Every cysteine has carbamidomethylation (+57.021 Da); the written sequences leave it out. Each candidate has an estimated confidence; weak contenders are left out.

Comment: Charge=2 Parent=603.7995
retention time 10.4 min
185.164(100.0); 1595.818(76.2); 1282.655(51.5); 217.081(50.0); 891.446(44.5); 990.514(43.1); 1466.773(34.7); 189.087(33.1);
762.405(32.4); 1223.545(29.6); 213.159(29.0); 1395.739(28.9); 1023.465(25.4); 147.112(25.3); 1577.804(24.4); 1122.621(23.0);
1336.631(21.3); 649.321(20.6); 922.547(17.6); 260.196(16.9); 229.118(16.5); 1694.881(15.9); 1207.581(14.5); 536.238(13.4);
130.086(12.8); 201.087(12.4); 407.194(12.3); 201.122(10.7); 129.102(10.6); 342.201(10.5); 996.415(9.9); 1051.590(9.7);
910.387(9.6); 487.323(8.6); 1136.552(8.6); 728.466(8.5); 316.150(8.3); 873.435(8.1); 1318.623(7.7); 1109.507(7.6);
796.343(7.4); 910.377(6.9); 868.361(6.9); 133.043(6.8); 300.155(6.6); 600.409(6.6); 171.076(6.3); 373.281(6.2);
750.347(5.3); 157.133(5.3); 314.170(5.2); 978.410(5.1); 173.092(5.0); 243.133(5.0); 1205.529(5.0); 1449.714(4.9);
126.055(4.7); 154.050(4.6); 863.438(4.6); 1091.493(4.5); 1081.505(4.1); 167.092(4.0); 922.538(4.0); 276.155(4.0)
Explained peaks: y1 +K (147.112), y2 +E (276.155), y3 +M (407.194), y4 +E (536.238), y5 +L (649.321), y6 +L (762.405), y7 +E (891.446), y8 +V (990.514), b2 +SE (217.081), b3 +V (316.150), y1-H2O (129.102), y1-NH3 (130.086), y7-H2O (873.435), a2 (189.087), internal VEL (342.201)
Peptide: SEVELLEMEK
Est. probability: 99%
Mods: none; Molecular formula: C51H87N11O20S; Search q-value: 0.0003; Observed mass: 1205.584 Da; Residues whose order the peaks leave open: S1-E2

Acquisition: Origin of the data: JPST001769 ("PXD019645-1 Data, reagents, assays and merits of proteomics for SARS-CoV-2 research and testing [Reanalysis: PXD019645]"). Proteolytic enzyme: trypsin. Acquisition instrument: Orbitrap Fusion Lumos.